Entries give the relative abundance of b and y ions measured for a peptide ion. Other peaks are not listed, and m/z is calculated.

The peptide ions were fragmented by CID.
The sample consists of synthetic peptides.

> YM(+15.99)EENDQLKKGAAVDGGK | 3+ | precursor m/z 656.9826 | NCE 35
204.13 2 y2
261.16 49 y3
273.65 2 y6^2+
309.17 1 y7^2+
311.11 4 b2
337.68 2 y8^2+
376.18 13 y4
401.72 14 y9^2+
440.15 6 b3
465.77 2 y10^2+
475.25 9 y5
522.31 25 y11^2+
546.29 20 y6
569.19 7 b4
584.25 5 b9^2+
586.34 6 y12^2+
617.33 16 y7
643.86 8 y13^2+
648.30 58 b10^2+
674.35 100 y8
676.81 8 b11^2+
683.23 2 b5
712.33 7 b12^2+
747.85 5 b13^2+
765.40 15 y15^2+
797.38 7 b14^2+
798.26 11 b6
802.44 36 y9
854.90 92 b15^2+
883.41 5 b16^2+
903.44 5 y17^2+
911.92 10 b17^2+
926.32 30 b7
930.54 2 y10
1039.40 3 b8
1043.62 3 y11
1167.50 23 b9
1295.59 2 b10

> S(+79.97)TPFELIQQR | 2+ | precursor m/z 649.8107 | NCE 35
269.05 1 b2
303.18 13 y2
431.24 48 y3
467.26 1 y7^2+
513.17 3 b4
515.79 100 y8^2+
544.32 44 y4
566.31 3 y9^2+
657.40 37 y5
755.30 4 b6
786.45 12 y6
868.39 4 b7
933.52 14 y7
996.44 2 b8
1030.57 5 y8
1124.50 2 b9

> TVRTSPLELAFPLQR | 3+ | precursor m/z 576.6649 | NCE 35
175.12 1 y1
257.16 7 y4^2+
303.18 2 y2
330.70 12 y5^2+
357.22 1 b3
366.21 2 y6^2+
378.22 1 b7^2+
416.26 4 y3
422.76 8 y7^2+
442.75 14 b8^2+
487.28 2 y8^2+
499.29 37 b9^2+
513.31 87 y4
534.81 100 b10^2+
543.82 2 y9^2+
545.30 3 b5
608.34 82 b11^2+
642.36 2 b6
656.87 2 b12^2+
660.38 93 y5
713.41 3 b13^2+
731.42 24 y6
755.44 3 b7
764.44 3 y13^2+
777.44 6 b14^2+
844.50 4 y7
884.48 10 b8
997.57 2 b9
1068.60 8 b10
1215.67 3 b11

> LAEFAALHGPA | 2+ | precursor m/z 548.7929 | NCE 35
185.13 30 b2
187.11 7 y2
244.13 23 y3
283.16 2 y6^2+
314.17 33 b3
318.68 4 y7^2+
381.19 65 y4
392.21 1 y8^2+
455.74 7 b9^2+
456.73 28 y9^2+
461.24 30 b4
492.25 5 y10^2+
494.27 67 y5
504.27 49 b10^2+
532.28 36 b5
565.31 97 y6
603.31 36 b6
636.35 95 y7
716.40 37 b7
783.41 100 y8
853.46 58 b8
910.48 25 b9
912.46 100 y9
983.49 15 y10

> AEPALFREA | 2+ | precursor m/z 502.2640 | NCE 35
201.09 6 b2
375.20 2 y3
402.22 100 y7^2+
457.74 8 b8^2+
466.75 7 y8^2+
482.26 7 b5
522.27 6 y4
629.33 2 b6
635.35 4 y5
785.43 2 b7
803.44 12 y7

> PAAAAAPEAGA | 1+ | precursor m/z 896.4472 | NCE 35
311.17 7 b4
382.21 14 b5
444.21 75 y5
453.25 59 b6
515.25 24 y6
550.30 6 b7
586.28 3 y7
657.32 7 y8
679.34 25 b8
728.36 5 y9
750.38 100 b9
807.40 16 b10